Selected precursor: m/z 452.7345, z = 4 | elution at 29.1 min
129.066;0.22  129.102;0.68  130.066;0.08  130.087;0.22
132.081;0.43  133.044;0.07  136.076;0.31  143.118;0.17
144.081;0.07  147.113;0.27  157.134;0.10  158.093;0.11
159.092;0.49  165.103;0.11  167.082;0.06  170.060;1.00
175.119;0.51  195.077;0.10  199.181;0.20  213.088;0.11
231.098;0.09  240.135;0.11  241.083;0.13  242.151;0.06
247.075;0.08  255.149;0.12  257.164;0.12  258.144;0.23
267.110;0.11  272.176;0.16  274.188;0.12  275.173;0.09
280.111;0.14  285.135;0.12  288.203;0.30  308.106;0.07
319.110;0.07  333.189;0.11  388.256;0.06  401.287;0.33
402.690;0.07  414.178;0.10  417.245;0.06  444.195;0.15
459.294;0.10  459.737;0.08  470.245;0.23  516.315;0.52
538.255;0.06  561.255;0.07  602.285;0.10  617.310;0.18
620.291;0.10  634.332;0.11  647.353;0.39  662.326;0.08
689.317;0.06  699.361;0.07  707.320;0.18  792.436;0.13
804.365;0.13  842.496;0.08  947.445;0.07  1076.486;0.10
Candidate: WIIEHFHEQEALQK
Assignment confidence: 0.90
Modifications: none
Share of listed intensity explained: 22%
Bond coverage: 4 of 13
Neutral mass: 1806.909 Da
Interpreted peaks: 129.102 [y1-H2O], 130.087 [y1-NH3], 147.113 [y1], 159.092 [W immonium], 258.144 [y2-NH3], 272.176 [a2], 275.173 [y2], 388.256 [y3], 459.294 [y4], 602.285 [b9-NH3++], 699.361 [y6-NH3]

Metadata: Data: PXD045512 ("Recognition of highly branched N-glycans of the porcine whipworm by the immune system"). The origin of the sample is Trichuris suis. Protease for the digest: trypsin. MS/MS acquired on Q Exactive.